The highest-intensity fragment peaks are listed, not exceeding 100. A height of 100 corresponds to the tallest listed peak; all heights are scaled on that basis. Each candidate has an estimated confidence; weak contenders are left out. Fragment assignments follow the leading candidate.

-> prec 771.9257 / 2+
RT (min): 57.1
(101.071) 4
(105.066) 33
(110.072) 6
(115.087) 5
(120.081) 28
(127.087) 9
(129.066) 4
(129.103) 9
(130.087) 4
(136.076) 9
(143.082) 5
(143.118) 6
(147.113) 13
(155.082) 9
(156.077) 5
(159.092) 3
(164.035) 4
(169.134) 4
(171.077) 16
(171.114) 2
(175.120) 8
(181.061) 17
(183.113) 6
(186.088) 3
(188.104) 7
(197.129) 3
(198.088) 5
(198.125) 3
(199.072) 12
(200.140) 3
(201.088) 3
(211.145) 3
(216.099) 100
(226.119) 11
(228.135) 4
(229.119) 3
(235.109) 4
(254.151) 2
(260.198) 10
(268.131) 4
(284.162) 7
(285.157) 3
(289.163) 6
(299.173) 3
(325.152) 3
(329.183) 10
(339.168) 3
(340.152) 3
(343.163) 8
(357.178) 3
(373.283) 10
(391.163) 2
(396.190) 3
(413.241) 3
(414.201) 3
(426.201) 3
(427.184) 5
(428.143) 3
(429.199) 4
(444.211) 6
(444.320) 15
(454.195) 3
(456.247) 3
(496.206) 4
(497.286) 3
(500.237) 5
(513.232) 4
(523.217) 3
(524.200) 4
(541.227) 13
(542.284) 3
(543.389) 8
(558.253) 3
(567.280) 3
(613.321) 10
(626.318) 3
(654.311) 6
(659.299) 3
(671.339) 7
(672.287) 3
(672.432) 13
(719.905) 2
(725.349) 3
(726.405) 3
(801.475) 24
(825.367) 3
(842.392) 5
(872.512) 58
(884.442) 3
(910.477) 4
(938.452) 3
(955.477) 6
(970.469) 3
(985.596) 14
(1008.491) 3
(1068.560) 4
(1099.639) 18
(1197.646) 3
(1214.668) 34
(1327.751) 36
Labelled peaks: {"147.113": "y1 +K", "260.198": "y2 +L", "373.283": "y3 +L", "444.320": "y4 +A", "543.389": "y5 +V", "672.432": "y6 +E", "801.475": "y7 +Q(deam)", "872.512": "y8 +A", "985.596": "y9 +L", "1099.639": "y10 +N", "1214.668": "y11 +D", "1327.751": "y12 +L", "216.099": "b2 +SQ", "329.183": "b3 +L", "444.211": "b4 +D", "558.253": "b5 +N", "671.339": "b6 +L", "129.103": "y1-H2O", "130.087": "y1-NH3", "1197.646": "y11-NH3", "198.088": "b2-H2O", "199.072": "b2-NH3", "426.201": "b4-H2O", "427.184": "b4-NH3", "541.227": "b5-NH3", "654.311": "b6-NH3", "725.349": "b7-NH3", "188.104": "a2", "143.118": "internal VA-CO", "171.114": "internal VA", "200.140": "internal NL-CO", "201.088": "internal AQ(deam)", "228.135": "internal NL", "229.119": "internal LD", "299.173": "internal NLA", "343.163": "internal LDN", "357.178": "internal QLD", "413.241": "internal EVAL", "414.201": "internal DNLA", "429.199": "internal AQ(deam)EV", "456.247": "internal LDNL", "101.071": "imm Q"}
Best hit: SQLDNLAQ(deam)EVALLK
Estimated confidence: very strong
Mods: deamidation on Q8 | Theoretical neutral mass: 1541.8301 Da | Precursor error: +4.4 ppm | Bonds covered: 12 of 13 | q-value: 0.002 | Order not shown by the fragments: S1-Q2

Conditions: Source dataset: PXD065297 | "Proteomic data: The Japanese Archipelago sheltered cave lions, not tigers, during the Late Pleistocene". Conditions of this sample: organism: Panthera leo; material: bone; setting: modern museum specimen; extract: ammonium bicarbonate extraction, trypsin digestion. Enzyme: trypsin. The mass spectrometer used was Orbitrap Exploris 480, with HCD as the fragmentation method.